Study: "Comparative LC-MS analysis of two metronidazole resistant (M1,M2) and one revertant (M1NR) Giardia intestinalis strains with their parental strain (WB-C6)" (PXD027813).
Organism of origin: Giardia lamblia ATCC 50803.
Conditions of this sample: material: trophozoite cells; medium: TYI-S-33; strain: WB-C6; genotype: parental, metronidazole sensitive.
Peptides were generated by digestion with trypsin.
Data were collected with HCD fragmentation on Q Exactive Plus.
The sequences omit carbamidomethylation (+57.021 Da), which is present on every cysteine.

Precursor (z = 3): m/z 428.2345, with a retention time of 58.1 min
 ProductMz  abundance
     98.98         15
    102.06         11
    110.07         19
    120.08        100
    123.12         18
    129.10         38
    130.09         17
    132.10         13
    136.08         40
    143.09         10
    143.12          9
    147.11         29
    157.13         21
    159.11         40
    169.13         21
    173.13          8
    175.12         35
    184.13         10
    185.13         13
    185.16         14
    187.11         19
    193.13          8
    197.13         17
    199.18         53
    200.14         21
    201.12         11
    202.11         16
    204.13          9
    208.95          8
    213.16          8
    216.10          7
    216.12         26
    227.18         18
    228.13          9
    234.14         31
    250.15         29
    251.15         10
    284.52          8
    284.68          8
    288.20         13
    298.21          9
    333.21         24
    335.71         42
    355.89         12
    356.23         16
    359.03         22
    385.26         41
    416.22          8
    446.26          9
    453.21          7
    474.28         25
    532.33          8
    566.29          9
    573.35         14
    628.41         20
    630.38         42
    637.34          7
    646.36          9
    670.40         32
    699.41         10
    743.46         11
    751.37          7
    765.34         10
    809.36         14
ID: IHDSLANFPLR
Confidence: very high
Elemental formula: C58H91N17O16
Monoisotopic mass: 1281.6830 Da
Mass error: -1.0 ppm
Share of listed intensity explained: 22%
Bond coverage: 8 of 10
Protein's organism: Giardia intestinalis
Order taken from the database: I1-H2, D3-S4
Peaks accounted for: imm H at 110.07; imm F at 120.08; y1 at 175.12; y3++ at 193.13; b2 at 251.15; y2 at 288.20; y3 at 385.26; b4 at 453.21; y4 at 532.33; b5 at 566.29; y5 at 646.36; b7 at 751.37